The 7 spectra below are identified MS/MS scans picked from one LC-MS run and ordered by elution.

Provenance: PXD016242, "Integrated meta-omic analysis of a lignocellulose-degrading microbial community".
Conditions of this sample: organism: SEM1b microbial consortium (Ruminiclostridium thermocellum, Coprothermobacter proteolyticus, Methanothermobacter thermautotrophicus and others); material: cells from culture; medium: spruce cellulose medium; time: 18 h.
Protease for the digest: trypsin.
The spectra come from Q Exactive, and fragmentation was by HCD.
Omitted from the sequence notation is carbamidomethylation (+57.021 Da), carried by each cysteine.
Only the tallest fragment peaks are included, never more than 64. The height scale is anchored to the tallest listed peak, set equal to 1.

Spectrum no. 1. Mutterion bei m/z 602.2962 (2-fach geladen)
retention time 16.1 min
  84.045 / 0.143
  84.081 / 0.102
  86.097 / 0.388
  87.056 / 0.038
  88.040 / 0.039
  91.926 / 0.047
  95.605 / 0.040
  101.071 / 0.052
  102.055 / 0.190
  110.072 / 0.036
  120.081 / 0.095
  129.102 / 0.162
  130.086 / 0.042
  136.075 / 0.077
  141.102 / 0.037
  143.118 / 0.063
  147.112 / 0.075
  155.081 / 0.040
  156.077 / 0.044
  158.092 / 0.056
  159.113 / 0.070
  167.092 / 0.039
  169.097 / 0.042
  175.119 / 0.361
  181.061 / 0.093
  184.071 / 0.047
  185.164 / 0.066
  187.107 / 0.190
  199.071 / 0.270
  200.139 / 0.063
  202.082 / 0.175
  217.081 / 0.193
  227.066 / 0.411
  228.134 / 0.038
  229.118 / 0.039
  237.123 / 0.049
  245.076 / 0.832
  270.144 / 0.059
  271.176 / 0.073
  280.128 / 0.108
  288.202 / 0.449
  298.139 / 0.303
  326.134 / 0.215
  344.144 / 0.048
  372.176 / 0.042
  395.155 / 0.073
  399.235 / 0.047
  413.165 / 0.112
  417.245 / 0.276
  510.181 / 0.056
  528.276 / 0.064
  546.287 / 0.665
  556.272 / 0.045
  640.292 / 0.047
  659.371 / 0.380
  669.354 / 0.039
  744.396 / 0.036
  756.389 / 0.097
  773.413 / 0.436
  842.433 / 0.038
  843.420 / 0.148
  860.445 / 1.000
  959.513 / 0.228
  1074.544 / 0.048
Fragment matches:
y1 +R: 175.12
y2 +L: 288.20
y3 +E: 417.25
y4 +E: 546.29
y5 +I: 659.37
y6 +N: 773.41
y7 +S: 860.45
y8 +V: 959.51
y9 +D: 1074.54
b2 +ED: 245.08
b3 +V: 344.14
y1-NH3: 158.09
y2-NH3: 271.18
y3-H2O: 399.24
y4-H2O: 528.28
y6-NH3: 756.39
y7-H2O: 842.43
y7-NH3: 843.42
b2-H2O: 227.07
b3-H2O: 326.13
b4-H2O: 413.17
b6-H2O: 640.29
a1: 102.06
a2: 217.08
internal-VS-CO: 159.11
internal-VS-H2O: 169.10
internal-SN-H2O: 184.07
internal-VS: 187.11
internal-NI-CO: 200.14
internal-SN: 202.08
internal-NI: 228.13
internal-IEE: 372.18
E-H2O immonium: 84.05
L/I immonium: 86.10
N immonium: 87.06
D immonium: 88.04
Matches:
1) EDVSNIEELR | 99%
Precursor error: -0.0 ppm | Residues whose order the peaks leave open: none

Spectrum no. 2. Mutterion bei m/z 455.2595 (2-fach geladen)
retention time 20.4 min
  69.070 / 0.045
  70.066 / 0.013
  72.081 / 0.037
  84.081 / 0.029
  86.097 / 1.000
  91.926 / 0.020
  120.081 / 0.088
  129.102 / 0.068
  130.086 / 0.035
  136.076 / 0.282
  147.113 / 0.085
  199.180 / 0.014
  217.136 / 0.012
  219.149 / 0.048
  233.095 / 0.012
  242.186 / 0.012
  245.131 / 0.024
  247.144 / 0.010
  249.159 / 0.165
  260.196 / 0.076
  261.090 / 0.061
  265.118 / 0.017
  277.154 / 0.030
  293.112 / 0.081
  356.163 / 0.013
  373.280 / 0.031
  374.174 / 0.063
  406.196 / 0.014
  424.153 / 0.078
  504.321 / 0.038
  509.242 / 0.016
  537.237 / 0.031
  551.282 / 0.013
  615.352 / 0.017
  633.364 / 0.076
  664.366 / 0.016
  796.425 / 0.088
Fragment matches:
y1 +K: 147.11
y2 +I: 260.20
y3 +L: 373.28
y4 +M: 504.32
y5 +E: 633.36
y6 +Y: 796.43
b2 +IY: 277.15
b3 +E: 406.20
b4 +M: 537.24
y1-H2O: 129.10
y1-NH3: 130.09
y2-H2O: 242.19
y5-H2O: 615.35
a2: 249.16
a4: 509.24
internal-ML-CO: 217.14
internal-EM-CO: 233.10
internal-ML: 245.13
internal-EM: 261.09
internal-YE-CO: 265.12
internal-YE: 293.11
internal-EML-H2O: 356.16
internal-EML: 374.17
internal-YEM: 424.15
K-NH3 immonium: 84.08
L/I immonium: 86.10
Y immonium: 136.08
Matches:
1) IYEMLIK | 99%
Precursor error: +0.4 ppm | Residues whose order the peaks leave open: none

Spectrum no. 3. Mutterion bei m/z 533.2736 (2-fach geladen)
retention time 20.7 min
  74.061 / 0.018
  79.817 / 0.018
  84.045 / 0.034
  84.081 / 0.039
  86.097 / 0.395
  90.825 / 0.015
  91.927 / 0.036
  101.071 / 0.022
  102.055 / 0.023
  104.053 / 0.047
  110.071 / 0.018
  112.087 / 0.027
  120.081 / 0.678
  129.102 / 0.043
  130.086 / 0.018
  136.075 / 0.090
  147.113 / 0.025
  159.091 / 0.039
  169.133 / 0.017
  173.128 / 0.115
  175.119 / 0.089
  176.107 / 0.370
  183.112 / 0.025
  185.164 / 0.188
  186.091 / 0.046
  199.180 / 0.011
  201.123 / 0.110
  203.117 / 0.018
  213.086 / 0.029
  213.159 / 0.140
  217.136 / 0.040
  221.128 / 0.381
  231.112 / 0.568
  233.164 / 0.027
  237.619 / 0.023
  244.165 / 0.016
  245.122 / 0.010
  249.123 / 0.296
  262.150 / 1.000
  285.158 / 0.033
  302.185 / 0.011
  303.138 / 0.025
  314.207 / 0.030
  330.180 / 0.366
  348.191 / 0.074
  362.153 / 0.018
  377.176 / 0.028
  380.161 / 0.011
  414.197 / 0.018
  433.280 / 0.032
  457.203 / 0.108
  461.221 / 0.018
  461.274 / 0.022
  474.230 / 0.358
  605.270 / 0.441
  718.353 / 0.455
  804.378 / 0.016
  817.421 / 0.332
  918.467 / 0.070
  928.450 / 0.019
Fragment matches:
y1 +R: 175.12
y2 +S: 262.15
y3 +D: 377.18
y4 +P: 474.23
y4^2+: 237.62
y5 +M: 605.27
y5^2+: 303.14
y6 +I: 718.35
y7 +V: 817.42
y8 +T: 918.47
b2 +FT: 249.12
b3 +V: 348.19
b4 +I: 461.27
y2-NH3: 245.12
y4-NH3: 457.20
b2-H2O: 231.11
b3-H2O: 330.18
a2: 221.13
a4: 433.28
internal-TV-CO: 173.13
internal-TV-H2O: 183.11
internal-VI-CO: 185.16
internal-TV: 201.12
internal-PD: 213.09
internal-VI: 213.16
internal-TVI: 314.21
T immonium: 74.06
L/I immonium: 86.10
M immonium: 104.05
R-NH3 immonium: 112.09
F immonium: 120.08
Matches:
1) FTVIMPDSR | 99%
Precursor error: +0.2 ppm | Residues whose order the peaks leave open: none

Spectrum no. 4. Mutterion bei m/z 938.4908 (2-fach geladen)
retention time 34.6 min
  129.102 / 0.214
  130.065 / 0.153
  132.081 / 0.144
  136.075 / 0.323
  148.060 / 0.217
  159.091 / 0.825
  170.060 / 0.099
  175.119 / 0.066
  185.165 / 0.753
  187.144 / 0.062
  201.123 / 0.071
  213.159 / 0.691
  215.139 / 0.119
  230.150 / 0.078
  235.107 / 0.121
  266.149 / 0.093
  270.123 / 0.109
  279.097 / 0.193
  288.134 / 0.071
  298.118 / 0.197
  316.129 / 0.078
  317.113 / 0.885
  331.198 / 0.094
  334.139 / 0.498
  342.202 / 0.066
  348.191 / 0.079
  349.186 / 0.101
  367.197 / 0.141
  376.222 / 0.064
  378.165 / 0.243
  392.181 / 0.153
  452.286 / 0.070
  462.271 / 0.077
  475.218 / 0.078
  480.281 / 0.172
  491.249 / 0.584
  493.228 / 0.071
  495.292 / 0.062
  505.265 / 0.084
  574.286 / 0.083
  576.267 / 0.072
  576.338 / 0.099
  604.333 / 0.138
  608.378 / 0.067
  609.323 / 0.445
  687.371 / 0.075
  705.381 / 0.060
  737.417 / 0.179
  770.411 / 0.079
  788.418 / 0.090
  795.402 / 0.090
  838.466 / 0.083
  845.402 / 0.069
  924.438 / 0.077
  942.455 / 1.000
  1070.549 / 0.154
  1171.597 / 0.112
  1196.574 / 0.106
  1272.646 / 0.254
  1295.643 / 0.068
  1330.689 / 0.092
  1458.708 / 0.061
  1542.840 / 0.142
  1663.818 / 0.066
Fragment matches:
y1 +E: 148.06
y2 +W: 334.14
y4 +IE: 576.27
y7 +PAT: 845.40
y8 +P: 942.46
y9 +K: 1070.55
y10 +T: 1171.60
y11 +T: 1272.65
y14 +YDI: 1663.82
b2 +IV: 213.16
b3 +Y: 376.22
b4 +D: 491.25
b5 +I: 604.33
b6 +T: 705.38
b14: 1542.84
y2-H2O: 316.13
y8-H2O: 924.44
b6-H2O: 687.37
b7-H2O: 788.42
a2: 185.17
a5: 576.34
internal-IT-CO: 187.14
internal-IT: 215.14
internal-TK: 230.15
internal-PPA: 266.15
internal-YD: 279.10
internal-TTK: 331.20
internal-PPAT: 367.20
internal-VYD: 378.17
internal-YDI: 392.18
internal-PPATI: 480.28
internal-YDIT: 493.23
internal-PPATIE: 609.32
Y immonium: 136.08
W immonium: 159.09
Matches:
1) IVYDITTKPPATIEWE | 99%
Precursor error: +0.2 ppm | Residues whose order the peaks leave open: I1-V2, P10-T12, I13-E14

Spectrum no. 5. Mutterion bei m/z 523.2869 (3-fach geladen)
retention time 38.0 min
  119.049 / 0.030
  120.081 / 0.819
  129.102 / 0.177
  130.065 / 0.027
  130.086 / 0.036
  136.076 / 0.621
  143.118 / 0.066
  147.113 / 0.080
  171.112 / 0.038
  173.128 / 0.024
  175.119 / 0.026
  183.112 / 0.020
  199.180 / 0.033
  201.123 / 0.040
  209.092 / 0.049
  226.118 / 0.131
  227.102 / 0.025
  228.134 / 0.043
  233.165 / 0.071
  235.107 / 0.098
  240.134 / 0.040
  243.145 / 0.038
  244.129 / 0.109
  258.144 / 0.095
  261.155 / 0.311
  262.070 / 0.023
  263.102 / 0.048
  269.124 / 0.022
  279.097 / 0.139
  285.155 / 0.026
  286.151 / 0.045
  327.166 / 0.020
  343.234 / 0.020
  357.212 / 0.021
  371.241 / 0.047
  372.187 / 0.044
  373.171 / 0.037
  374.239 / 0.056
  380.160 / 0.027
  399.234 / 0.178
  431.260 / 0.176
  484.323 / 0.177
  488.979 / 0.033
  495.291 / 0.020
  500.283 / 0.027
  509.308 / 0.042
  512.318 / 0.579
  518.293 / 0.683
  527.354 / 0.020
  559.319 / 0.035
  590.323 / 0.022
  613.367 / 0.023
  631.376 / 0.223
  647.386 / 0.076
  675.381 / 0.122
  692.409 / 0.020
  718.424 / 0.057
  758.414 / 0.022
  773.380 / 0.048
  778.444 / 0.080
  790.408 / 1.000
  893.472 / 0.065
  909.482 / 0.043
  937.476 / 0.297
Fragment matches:
y1 +K: 147.11
y2 +N: 261.16
y3 +L: 374.24
y4 +G: 431.26
y5 +S: 518.29
y6 +L: 631.38
y7 +F: 778.44
y8 +D: 893.47
b2 +RE: 286.15
b3 +L: 399.23
b4 +L: 512.32
b5 +Y: 675.38
b6 +D: 790.41
b7 +F: 937.48
y1-H2O: 129.10
y1-NH3: 130.09
y2-H2O: 243.15
y2-NH3: 244.13
y3-NH3: 357.21
y5-H2O: 500.28
y6-H2O: 613.37
b2-NH3: 269.12
b4-NH3: 495.29
b6-NH3: 773.38
a3: 371.24
a4: 484.32
a5: 647.39
a7: 909.48
internal-GL-CO: 143.12
internal-GL: 171.11
internal-LS-CO: 173.13
internal-LS-H2O: 183.11
internal-LS: 201.12
internal-LN: 228.13
internal-DF-CO: 235.11
internal-LSG-H2O: 240.13
internal-LSG: 258.14
internal-DF: 263.10
internal-YD: 279.10
internal-GLN: 285.16
internal-SGLN: 372.19
F immonium: 120.08
Y immonium: 136.08
Matches:
1) RELLYDFLSGLNK | 99%
Precursor error: -1.1 ppm | Residues whose order the peaks leave open: R1-E2

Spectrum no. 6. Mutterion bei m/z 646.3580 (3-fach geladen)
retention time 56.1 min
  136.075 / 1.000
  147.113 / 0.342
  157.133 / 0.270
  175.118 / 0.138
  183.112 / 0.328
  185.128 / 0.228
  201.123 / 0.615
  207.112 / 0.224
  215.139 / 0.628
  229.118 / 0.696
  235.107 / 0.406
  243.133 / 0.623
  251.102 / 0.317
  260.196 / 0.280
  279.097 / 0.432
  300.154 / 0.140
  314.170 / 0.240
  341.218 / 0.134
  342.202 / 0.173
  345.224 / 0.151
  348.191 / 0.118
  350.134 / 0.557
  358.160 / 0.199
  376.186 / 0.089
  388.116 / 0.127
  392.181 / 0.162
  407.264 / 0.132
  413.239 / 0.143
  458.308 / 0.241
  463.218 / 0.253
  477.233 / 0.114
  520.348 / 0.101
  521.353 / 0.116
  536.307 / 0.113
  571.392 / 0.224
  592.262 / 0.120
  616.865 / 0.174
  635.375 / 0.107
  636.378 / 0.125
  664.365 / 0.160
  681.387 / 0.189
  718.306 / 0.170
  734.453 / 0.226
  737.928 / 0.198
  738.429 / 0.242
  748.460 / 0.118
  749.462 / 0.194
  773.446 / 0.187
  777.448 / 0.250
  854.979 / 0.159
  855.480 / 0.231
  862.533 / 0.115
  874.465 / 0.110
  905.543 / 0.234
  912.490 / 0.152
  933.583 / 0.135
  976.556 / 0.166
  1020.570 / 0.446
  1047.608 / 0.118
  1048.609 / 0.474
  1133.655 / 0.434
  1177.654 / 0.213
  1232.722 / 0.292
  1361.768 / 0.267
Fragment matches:
y1 +K: 147.11
y2 +I: 260.20
y3 +F: 407.26
y4 +E: 536.31
y5 +Q: 664.37
y6 +I: 777.45
y7 +K: 905.54
y8 +D: 1020.57
y9 +I: 1133.66
y10 +V: 1232.72
y10^2+: 616.87
y11 +E: 1361.77
y11^2+: 681.39
y12^2+ +I: 737.93
y13^2+ +A: 773.45
y14^2+ +Y: 854.98
y15^2+ +D: 912.49
b2 +ID: 229.12
b3 +Y: 392.18
b4 +A: 463.22
a2: 201.12
internal-AI-CO: 157.13
internal-AI: 185.13
internal-YA-CO: 207.11
internal-YA: 235.11
internal-DY-CO: 251.10
internal-DY: 279.10
internal-AIE: 314.17
internal-IEV: 342.20
internal-YAI: 348.19
internal-DYA: 350.13
internal-AIEV: 413.24
internal-YAIE: 477.23
Y immonium: 136.08
y12^2+ iso1: 738.43
y14^2+ iso1: 855.48
Matches:
1) IDYAIEVIDKIQEFIK | 99%
Precursor error: -1.8 ppm | Residues whose order the peaks leave open: none
Likely also present: IEDALIDFLLK/2 at m/z 645.37, with b2 243.13, b3 358.16, y4 520.35, y5 635.38, y6 748.46, y9 1047.61

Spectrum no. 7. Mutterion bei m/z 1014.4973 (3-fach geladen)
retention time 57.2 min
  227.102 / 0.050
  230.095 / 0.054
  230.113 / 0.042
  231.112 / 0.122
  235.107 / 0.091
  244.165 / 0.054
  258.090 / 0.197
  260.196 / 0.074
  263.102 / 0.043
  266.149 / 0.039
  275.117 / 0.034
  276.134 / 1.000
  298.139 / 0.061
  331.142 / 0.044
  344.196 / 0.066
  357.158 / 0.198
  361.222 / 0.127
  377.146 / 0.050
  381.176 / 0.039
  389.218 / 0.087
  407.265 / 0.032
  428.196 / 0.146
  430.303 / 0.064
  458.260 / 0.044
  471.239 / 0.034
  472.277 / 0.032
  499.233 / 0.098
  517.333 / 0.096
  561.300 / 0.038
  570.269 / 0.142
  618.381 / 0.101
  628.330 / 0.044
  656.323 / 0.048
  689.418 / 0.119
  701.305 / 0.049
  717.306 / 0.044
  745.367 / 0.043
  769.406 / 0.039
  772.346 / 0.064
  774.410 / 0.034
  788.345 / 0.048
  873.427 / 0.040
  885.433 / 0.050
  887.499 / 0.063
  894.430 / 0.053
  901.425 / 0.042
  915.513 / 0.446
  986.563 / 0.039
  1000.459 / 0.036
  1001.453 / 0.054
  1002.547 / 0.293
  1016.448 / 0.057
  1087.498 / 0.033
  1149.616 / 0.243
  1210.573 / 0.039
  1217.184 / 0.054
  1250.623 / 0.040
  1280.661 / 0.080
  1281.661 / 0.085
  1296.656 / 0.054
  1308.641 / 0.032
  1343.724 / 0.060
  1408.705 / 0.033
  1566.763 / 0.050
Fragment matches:
y2 +IK: 260.20
y4 +GL: 430.30
y5 +S: 517.33
y6 +T: 618.38
y7 +A: 689.42
y9 +PE: 915.51
y9^2+: 458.26
y10 +S: 1002.55
y11 +F: 1149.62
y12 +M: 1280.66
y13 +Q: 1408.71
b3 +GFA: 276.13
b4 +I: 389.22
b7 +PCV: 745.37
b11-H2O: 1087.50
a4: 361.22
internal-PE: 227.10
internal-PC-CO: 230.10
internal-TQ: 230.11
internal-FS: 235.11
internal-PC: 258.09
internal-PEA: 298.14
internal-CVA: 331.14
internal-PCV: 357.16
internal-PCVA: 428.20
internal-PCVAA: 499.23
internal-PCVAAA: 570.27
y12 iso1: 1281.66
Matches:
1) GFAIPCVAAAM(+15.99)ALDAGTQMFSPEATSGLIK | 85%
Precursor error: -0.2 ppm | Residues whose order the peaks leave open: G1-A3, P5-V7, A8-T17, P22-E23, G27-L28, I29-K30